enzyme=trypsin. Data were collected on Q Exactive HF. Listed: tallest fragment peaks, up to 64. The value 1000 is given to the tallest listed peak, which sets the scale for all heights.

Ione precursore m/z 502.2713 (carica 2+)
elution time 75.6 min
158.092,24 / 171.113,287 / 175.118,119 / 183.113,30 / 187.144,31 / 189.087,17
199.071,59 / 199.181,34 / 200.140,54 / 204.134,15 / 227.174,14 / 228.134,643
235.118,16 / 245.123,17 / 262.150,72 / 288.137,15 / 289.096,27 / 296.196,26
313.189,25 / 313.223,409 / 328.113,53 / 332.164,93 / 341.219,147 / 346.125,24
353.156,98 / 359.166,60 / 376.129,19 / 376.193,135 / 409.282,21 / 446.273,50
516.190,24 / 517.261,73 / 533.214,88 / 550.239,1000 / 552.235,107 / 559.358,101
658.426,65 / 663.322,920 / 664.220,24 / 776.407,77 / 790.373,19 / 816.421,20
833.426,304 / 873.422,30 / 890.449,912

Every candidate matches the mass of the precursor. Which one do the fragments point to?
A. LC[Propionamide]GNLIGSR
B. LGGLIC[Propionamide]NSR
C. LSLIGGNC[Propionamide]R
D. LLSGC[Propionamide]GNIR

B; LGGLIC[Propionamide]NSR.

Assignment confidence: highly likely, 90%
Ions assigned: y1-NH3 at 158.092, b2 at 171.113, y1 at 175.118, internal-LI-CO at 199.181, a3 at 200.140, internal-LI at 227.174, b3 at 228.134, y2-NH3 at 245.123, y2 at 262.150, internal-IC[Propionamide] at 288.137, internal-C[Propionamide]N at 289.096, a4 at 313.223, y5²⁺ at 332.164, b4 at 341.219, y3-NH3 at 359.166, internal-C[Propionamide]NS at 376.129, y3 at 376.193, y4-NH3 at 533.214, y4 at 550.239, y5 at 663.322, y6 at 776.407, y7 at 833.426, y8-NH3 at 873.422, y8 at 890.449